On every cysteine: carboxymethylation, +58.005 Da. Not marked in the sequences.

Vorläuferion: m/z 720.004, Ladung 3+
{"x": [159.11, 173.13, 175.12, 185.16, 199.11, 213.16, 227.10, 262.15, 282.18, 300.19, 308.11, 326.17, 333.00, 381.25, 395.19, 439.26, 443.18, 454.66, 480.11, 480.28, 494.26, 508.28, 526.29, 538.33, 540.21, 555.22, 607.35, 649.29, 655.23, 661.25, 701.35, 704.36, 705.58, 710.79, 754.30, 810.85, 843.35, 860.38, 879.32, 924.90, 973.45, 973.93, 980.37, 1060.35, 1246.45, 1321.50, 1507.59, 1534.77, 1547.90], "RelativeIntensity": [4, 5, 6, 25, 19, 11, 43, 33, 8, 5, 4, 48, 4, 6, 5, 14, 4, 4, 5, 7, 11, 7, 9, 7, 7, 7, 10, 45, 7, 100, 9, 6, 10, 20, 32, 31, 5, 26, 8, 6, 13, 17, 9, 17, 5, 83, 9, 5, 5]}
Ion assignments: y1 175.12; a2 185.16; int(PE-CO) 199.11; b2 213.16; int(PE) 227.10; y2 262.15; int(VLS-H2O) 282.18; int(VLS) 300.19; int(PEV) 326.17; b4 439.26; int(PDET) 443.18; int(PEVLS) 526.29; b5 538.33; y4 540.21; y9^2 555.22; y17^3 649.29; y5 655.23; y11^2 661.25; y12^2 710.79; y13^2 754.30; y14^2 810.85; y15^2 860.38; y7 879.32; y16^2 924.90; y8 980.37; y11 1321.50; y13 1507.59
Potential peptides:
  VLPEVLSVPDETSHDM(+31.99)DSR: fairly confident
Modified residues: dioxidation on M16; Chemical formula: C89H144N24O36S; Calculated monoisotopic mass: 2156.9896 Da; Bonds covered: 14 of 18; Stretches of unproven order: V1-L2, P9-D10, S13-H14, M16-D17

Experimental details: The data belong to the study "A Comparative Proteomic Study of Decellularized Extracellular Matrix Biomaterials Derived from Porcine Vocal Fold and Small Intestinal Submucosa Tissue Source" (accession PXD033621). Source organism: Sus scrofa. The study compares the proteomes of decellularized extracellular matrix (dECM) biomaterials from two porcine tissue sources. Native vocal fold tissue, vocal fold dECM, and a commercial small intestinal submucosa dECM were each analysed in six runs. The sample: material: small intestinal submucosa; treatment: decellularized (commercial). Enzymatic digestion was performed using trypsin. The instrument in this experiment was Orbitrap Fusion.